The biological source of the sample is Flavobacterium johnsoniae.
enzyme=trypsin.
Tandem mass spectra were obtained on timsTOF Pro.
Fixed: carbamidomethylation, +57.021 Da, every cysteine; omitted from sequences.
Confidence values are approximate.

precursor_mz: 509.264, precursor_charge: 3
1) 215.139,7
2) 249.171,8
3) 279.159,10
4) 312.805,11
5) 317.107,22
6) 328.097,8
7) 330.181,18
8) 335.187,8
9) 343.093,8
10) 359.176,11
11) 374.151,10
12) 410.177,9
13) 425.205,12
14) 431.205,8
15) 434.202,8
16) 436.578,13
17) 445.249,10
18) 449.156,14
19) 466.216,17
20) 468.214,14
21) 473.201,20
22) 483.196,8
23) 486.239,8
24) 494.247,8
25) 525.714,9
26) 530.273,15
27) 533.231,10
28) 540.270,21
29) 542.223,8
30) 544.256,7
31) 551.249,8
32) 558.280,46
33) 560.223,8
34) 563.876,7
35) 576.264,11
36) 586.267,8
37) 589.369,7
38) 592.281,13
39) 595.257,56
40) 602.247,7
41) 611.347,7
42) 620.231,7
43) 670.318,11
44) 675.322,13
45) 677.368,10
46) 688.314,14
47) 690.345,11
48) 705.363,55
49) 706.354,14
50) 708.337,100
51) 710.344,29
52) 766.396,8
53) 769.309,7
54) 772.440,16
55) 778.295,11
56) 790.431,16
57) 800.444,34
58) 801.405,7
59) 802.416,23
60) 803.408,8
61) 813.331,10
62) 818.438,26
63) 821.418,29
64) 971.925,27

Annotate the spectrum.
internal NDS (317.11), y4 (466.22), b5-H2O (540.27), b5 (558.28), y5 (595.26), b12^2 (690.35), b6 (705.36), y6 (708.34), b7-H2O (800.44), b7-NH3 (801.41), y7-H2O (803.41), b7 (818.44), y7 (821.42)

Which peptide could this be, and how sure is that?
LKNDSFLLEMGMK (high, 99%)

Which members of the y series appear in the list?
y4, y5, y6 and y7.

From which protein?
DUF4403 family protein (SAMN05444388_101247, A0A1M5G568), residues 246 to 258.

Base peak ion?
m/z 708.337 is assigned as y6, that is, the last 6 residues (LEMGMK), charge 1+.

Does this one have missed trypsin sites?
Cleavage did not occur after K2; the total is 1.